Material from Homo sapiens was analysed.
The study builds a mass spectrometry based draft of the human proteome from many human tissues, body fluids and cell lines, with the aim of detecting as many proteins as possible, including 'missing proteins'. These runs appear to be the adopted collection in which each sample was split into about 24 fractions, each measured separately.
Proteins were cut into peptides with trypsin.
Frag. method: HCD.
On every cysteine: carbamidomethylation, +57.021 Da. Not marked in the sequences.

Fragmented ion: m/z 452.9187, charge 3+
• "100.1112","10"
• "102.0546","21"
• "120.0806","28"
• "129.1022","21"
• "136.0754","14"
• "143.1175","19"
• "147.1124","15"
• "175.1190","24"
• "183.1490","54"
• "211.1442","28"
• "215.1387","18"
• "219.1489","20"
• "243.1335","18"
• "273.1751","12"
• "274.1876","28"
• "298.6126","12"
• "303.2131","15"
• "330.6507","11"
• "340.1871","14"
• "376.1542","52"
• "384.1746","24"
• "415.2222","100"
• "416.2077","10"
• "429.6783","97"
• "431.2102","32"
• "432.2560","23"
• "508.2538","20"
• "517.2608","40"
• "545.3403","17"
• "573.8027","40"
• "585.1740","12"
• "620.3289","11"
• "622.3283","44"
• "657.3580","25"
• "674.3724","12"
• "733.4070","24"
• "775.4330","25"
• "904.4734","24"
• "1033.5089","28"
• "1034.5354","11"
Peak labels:
175.12,y1 +R
303.21,y2 +K
432.26,y3 +E
545.34,y4 +L
273.18,y4^2
775.43,y6 +TE
904.47,y7 +E
1033.51,y8 +E
517.26,y8^2
573.80,y9^2 +L
622.33,y10^2 +P
415.22,y10^3
211.14,b2 +LP
657.36,y5-17
508.25,y8-18^2
183.15,a2
215.14,internal LE-28
243.13,internal LE
340.19,internal PLE
102.05,imm E
Plausible peptides:
1. LPLEETELEKR - 0.99
Mods: none; Protein: Coagulation factor VIII (F8, P00451); Residues: 1339-1349; Stretches of unproven order: T6-E7